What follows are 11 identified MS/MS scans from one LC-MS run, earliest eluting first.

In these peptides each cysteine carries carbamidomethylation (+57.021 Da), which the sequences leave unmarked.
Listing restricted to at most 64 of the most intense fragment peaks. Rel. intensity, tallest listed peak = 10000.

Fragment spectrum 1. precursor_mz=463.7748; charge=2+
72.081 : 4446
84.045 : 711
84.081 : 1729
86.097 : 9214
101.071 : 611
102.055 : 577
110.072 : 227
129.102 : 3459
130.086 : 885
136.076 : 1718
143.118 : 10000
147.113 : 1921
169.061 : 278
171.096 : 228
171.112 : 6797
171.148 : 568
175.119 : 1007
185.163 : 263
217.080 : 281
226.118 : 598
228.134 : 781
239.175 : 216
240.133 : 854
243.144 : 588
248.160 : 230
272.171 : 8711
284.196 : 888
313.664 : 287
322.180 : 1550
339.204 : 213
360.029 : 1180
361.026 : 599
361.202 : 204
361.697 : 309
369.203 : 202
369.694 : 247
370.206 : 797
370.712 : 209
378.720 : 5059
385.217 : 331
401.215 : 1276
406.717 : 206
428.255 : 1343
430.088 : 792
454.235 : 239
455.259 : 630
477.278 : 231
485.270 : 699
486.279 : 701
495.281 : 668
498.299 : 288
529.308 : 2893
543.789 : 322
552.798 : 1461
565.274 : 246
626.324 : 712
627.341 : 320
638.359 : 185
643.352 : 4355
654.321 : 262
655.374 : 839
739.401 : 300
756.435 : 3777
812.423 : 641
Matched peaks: immonium V (72.081); immonium E-H2O (84.045); immonium K-NH3 (84.081); immonium L/I (86.097); immonium E (102.055); a2 (143.118); b2 (171.112); y1 (175.119); internal-LN (228.134); internal-NK (243.144); y2 (272.171); b3 (284.196); y5-NH3++ (313.664); y5++ (322.180); y6-NH3++ (370.206); y6++ (378.720); y3 (401.215); y7++ (428.255); precursor-NH3++ (455.259); internal-LNKE (485.270); y4 (529.308); y5-NH3 (626.324); y5 (643.352); b6 (655.374); y6 (756.435)
Sequence: AVLNKEPR
Match confidence: 0.99
Precursor mass error: +0.6 ppm | Organism: Nasonia vitripennis
Likely interfering peptide: IGQEIHTK/2 at m/z 463.26, with y1 (147.113); y2 (248.160); y3 (385.217); y4 (498.299); y5 (627.341); y7 (812.423)

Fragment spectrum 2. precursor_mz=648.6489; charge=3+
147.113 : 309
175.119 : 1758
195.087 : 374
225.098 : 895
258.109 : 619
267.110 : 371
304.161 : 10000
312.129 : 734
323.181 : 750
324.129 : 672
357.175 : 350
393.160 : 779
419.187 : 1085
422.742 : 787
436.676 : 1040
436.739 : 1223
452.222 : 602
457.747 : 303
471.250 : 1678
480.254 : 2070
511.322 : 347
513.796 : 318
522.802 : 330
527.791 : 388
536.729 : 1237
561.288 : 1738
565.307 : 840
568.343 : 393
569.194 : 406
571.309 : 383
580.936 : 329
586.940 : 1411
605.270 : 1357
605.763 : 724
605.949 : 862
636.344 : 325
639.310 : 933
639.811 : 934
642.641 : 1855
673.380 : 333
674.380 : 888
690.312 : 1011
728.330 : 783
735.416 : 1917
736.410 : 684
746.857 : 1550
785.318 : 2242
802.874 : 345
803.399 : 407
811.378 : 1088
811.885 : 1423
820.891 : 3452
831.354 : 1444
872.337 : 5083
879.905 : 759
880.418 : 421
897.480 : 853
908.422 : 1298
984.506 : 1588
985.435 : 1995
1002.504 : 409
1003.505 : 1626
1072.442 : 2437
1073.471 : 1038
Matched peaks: y1 (175.119); internal-GH (195.087); internal-HS (225.098); internal-HE (267.110); y2 (304.161); b3 (323.181); internal-GHE (324.129); y6++ (393.160); y3 (419.187); y7++ (436.676); b8++ (436.739); b4 (452.222); b9-H2O++ (471.250); b9++ (480.254); b10-H2O++ (527.791); y9++ (536.729); b5 (565.307); b11-H2O++ (571.309); y15+++ (586.940); y10++ (605.270); y16+++ (605.949); b6 (636.344); precursor-H2O+++ (642.641); y12++ (690.312); b7 (735.416); y13++ (746.857); y6 (785.318); y14-NH3++ (802.874); y14++ (811.378); b15-H2O++ (811.885); b15++ (820.891); y7 (872.337); y15++ (879.905); y16++ (908.422); y8 (985.435)
Sequence: KGHEIAVHSISHNDDER
Match confidence: 0.99
Precursor mass error: +0.2 ppm | Organism: Nasonia vitripennis

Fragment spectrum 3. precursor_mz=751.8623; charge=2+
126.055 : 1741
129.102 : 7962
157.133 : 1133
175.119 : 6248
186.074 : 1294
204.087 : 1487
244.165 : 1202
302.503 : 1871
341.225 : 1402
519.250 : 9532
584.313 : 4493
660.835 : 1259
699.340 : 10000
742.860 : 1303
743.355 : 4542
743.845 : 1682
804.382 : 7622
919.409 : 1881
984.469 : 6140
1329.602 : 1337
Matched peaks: a2 (157.133); y1 (175.119); b3 (341.225); y4 (519.250); b5 (584.313); b6 (699.340); precursor-H2O++ (742.860); y7 (804.382); y8 (919.409); b9 (984.469)
Sequence: ALRQDDIGDNTER
Match confidence: 0.90
Precursor mass error: -1.4 ppm | Organism: Nasonia vitripennis

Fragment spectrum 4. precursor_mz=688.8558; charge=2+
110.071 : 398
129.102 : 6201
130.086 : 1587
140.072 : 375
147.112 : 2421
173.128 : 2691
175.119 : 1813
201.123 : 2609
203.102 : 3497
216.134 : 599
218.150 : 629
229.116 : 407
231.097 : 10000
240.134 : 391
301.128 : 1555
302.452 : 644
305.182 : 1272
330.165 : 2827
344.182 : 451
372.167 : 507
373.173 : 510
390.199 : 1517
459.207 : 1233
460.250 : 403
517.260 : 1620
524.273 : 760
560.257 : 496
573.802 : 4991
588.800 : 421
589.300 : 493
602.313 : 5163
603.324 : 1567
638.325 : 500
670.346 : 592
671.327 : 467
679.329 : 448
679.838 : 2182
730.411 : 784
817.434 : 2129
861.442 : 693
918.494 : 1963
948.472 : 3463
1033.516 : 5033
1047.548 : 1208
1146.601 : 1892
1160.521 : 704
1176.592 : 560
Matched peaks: a2 (173.128); y1 (175.119); b2 (201.123); b3 (330.165); y9++ (524.273); y10++ (588.800); y10++ M+1 (589.300); y7 (861.442); y8 (948.472); y9 (1047.548); y10 (1176.592)
Sequence: SLEVSEEKATQR
Match confidence: 0.90
Precursor mass error: +2.0 ppm

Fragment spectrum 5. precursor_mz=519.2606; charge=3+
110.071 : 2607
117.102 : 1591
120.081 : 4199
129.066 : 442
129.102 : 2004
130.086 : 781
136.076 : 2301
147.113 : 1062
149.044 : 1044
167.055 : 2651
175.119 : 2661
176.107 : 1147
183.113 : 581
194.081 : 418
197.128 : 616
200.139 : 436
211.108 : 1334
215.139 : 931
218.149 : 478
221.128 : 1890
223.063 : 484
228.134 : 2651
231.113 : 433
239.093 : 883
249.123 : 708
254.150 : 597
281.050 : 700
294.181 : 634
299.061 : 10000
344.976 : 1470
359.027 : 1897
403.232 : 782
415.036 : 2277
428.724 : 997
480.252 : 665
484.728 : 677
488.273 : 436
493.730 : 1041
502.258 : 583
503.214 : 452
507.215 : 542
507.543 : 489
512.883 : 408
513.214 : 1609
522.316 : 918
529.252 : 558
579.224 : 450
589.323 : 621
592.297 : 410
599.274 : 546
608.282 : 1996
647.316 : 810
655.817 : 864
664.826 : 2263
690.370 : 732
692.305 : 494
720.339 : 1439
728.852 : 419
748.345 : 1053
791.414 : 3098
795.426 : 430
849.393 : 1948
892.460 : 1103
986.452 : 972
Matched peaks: immonium H (110.071); y1 (175.119); a2 (200.139); b2-NH3 (211.108); b2 (228.134); y3 (403.232); y8-H2O++ (484.728); y8++ (493.730); y9++ (529.252); y11-H2O++ (599.274); y11++ (608.282); y12-H2O++ (655.817); y12++ (664.826); y13-NH3++ (720.339); y13++ (728.852); y6 (748.345); y7 (849.393); b9-NH3 (892.460); y8 (986.452)
Sequence: VQISAAHTTEDIDR
Match confidence: 0.99
Precursor mass error: -2.5 ppm | Organism: Nasonia vitripennis

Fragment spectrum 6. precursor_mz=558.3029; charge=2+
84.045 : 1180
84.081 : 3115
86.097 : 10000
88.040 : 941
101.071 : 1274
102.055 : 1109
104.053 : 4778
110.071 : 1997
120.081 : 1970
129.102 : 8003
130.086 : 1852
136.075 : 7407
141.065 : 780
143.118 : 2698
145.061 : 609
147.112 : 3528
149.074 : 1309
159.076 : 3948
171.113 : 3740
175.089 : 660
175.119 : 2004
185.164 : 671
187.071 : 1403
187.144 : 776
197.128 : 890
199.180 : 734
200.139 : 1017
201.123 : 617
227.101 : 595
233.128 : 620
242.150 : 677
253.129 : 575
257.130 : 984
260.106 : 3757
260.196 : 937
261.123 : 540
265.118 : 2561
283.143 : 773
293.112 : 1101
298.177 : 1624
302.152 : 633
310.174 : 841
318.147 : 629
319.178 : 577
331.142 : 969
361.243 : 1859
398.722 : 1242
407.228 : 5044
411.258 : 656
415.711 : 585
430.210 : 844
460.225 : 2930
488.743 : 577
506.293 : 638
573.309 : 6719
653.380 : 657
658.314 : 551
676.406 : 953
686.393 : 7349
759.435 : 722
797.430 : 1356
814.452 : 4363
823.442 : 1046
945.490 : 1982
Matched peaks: immonium Q-NH3 (84.045); immonium L/I (86.097); immonium Q (101.071); immonium M (104.053); a2 (143.118); b2 (171.113); y1 (175.119); b3 (302.152); internal-AMQ (331.142); b4 (430.210); y4 (460.225); y5 (573.309); y6 (686.393); y7-NH3 (797.430); y7 (814.452); y8 (945.490)
Sequence: VAMQILNNGR
Match confidence: 0.99
Precursor mass error: -0.4 ppm | Organism: Nasonia vitripennis

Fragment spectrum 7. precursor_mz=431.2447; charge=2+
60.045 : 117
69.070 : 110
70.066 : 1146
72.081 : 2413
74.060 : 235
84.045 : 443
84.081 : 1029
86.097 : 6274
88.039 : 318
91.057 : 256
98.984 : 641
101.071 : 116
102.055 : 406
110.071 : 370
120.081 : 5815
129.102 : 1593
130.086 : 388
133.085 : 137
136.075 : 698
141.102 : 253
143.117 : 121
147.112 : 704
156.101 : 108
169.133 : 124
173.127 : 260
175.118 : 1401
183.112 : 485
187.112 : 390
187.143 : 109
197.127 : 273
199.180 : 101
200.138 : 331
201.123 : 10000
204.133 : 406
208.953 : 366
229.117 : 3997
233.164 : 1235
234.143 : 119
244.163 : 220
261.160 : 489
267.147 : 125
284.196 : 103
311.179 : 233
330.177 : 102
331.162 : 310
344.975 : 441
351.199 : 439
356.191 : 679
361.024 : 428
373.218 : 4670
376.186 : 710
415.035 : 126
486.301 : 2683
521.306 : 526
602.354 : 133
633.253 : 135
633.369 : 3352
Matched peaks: immonium P (70.066); immonium T (74.060); immonium L/I (86.097); a1 (88.039); immonium F (120.081); y1 (175.118); a2 (201.123); b2 (229.117); internal-LF-CO (233.164); internal-LF (261.160); y3-NH3 (356.191); y3 (373.218); b3 (376.186); y4 (486.301); y5 (633.369)
Sequence: DLFLPTR
Match confidence: 0.95
Precursor mass error: -0.9 ppm | Organism: Nasonia vitripennis

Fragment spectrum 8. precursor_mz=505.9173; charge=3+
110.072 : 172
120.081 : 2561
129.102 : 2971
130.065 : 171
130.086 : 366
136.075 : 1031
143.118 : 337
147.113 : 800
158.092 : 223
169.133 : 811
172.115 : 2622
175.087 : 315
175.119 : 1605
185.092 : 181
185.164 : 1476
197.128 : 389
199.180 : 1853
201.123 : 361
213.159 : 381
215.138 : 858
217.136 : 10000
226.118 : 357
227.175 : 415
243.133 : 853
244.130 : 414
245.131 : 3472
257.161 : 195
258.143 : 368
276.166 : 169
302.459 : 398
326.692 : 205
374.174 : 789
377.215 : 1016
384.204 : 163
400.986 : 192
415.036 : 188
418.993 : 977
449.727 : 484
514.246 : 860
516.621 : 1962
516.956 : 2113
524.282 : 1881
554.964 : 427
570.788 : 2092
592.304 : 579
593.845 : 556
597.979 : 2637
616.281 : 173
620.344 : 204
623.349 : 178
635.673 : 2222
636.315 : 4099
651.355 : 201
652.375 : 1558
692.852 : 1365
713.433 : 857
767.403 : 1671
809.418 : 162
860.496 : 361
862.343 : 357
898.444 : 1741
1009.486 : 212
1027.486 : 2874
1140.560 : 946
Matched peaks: immonium F (120.081); y1-NH3 (158.092); y1 (175.119); internal-IE-CO (215.138); a2 (217.136); internal-IE (243.133); internal-DK (244.130); b2 (245.131); y2 (276.166); y5++ (326.692); internal-MIE (374.174); y3 (377.215); y6++ (384.204); y7++ (449.727); y8++ (514.246); y4 (524.282); y9++ (570.788); y10++ (636.315); y5 (652.375); y11++ (692.852); y6 (767.403); y7 (898.444); y8 (1027.486); y9 (1140.560)
Sequence: MLMIEMDKFTTR
Match confidence: 0.99
Precursor mass error: +0.4 ppm | Organism: Nasonia vitripennis

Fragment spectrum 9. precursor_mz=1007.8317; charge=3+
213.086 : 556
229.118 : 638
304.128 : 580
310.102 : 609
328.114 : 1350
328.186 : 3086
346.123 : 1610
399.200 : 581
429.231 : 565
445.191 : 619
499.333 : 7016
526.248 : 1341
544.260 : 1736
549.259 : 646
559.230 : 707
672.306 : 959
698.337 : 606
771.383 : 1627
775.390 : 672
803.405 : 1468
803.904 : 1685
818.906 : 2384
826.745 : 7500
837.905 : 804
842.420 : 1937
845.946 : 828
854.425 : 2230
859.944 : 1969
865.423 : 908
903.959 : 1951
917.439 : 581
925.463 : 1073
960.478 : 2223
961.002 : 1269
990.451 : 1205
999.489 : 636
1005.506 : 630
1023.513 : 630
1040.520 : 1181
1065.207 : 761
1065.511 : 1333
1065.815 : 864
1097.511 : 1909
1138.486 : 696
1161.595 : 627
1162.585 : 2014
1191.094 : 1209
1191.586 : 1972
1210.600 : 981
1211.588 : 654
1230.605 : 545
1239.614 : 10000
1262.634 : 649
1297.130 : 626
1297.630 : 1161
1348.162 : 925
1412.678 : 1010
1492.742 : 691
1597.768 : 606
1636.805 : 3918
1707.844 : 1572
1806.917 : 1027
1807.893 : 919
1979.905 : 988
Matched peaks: internal-DP (213.086); internal-VE (229.118); internal-ETD-H2O (328.114); b3 (328.186); internal-ETD (346.123); internal-PGPF (399.200); b4 (429.231); internal-VETD (445.191); y4 (499.333); b5-H2O (526.248); b5 (544.260); y9++ (549.259); internal-PGPFC (559.230); b7 (698.337); y14++ (818.906); y15++ (854.425); y16++ (903.959); y18++ (1040.520); y9 (1097.511); y20++ (1162.585); y21++ (1191.094); y21++ M+1 (1191.586); y10 (1210.600); y22-H2O++ (1230.605); y22++ (1239.614); y23++ (1297.130); y23++ M+1 (1297.630); y14 (1636.805); y15 (1707.844); y16 (1806.917)
Sequence: VVETDPGPFCIVAPETVIHCEGDPVKR
Match confidence: 0.90
Precursor mass error: -0.1 ppm | Organism: Nasonia vitripennis

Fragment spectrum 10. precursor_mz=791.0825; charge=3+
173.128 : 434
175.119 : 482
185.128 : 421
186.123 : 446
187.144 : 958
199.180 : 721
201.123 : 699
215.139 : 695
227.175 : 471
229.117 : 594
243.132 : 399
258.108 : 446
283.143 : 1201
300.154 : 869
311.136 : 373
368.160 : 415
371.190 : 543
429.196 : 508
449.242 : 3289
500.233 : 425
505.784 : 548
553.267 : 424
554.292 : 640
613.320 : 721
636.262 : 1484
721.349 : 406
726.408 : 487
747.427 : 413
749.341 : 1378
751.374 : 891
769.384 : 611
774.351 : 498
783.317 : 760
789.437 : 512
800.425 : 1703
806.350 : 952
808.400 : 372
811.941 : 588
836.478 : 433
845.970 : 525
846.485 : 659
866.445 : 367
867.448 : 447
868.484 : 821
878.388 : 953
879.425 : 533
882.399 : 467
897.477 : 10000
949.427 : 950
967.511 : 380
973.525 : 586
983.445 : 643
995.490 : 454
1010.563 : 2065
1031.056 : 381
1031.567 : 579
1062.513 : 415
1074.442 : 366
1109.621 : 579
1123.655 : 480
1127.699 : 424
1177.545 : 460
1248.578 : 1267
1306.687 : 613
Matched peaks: y1 (175.119); a2 (283.143); b2 (311.136); b3 (368.160); y14++ (789.437); y7 (836.478); y15++ (845.970); y8 (973.525); y19++ (1031.056); y11 (1306.687)
Sequence: FYGAEIISALGYLHSQGIIYR
Match confidence: 0.90
Precursor mass error: -4.9 ppm | Organism: Nasonia vitripennis

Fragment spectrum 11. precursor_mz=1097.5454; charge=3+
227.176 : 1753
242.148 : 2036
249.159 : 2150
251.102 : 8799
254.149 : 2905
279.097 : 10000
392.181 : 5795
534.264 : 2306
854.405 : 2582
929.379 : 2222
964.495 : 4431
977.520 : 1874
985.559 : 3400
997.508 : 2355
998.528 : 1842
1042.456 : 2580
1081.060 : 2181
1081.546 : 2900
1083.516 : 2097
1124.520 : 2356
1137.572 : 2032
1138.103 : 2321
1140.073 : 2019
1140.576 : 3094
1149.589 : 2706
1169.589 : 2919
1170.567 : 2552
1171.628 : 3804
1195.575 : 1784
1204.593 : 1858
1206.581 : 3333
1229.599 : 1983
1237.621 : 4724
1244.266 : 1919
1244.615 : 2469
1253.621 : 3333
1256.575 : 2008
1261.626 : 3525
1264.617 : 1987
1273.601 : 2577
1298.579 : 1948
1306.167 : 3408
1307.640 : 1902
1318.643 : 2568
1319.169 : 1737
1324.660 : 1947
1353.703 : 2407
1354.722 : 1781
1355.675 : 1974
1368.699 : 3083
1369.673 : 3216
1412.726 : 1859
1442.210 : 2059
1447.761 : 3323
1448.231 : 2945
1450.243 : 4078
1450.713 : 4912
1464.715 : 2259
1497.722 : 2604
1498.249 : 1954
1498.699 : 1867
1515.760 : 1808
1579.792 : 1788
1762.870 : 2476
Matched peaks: a2 (251.102); b2 (279.097); b3 (392.181); y9 (985.559); y20++ (1140.073); y20++ M+1 (1140.576); y10 (1171.628); y21++ (1204.593); y22++ (1261.626); y24++ (1368.699); y25++ (1450.243); y26-NH3++ (1498.249); y27-NH3++ (1579.792)
Sequence: DYIYTLNELENGLTHDDLWNAAEIQLVK
Match confidence: 0.90
Precursor mass error: +0.0 ppm | Organism: Nasonia vitripennis

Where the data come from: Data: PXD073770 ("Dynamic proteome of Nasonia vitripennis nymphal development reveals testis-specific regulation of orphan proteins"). Species sampled: Nasonia vitripennis. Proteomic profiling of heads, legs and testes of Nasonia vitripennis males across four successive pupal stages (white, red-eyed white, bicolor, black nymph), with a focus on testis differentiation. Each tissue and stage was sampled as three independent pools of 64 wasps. For digestion, trypsin was used. Instrument for these spectra: Q Exactive HF.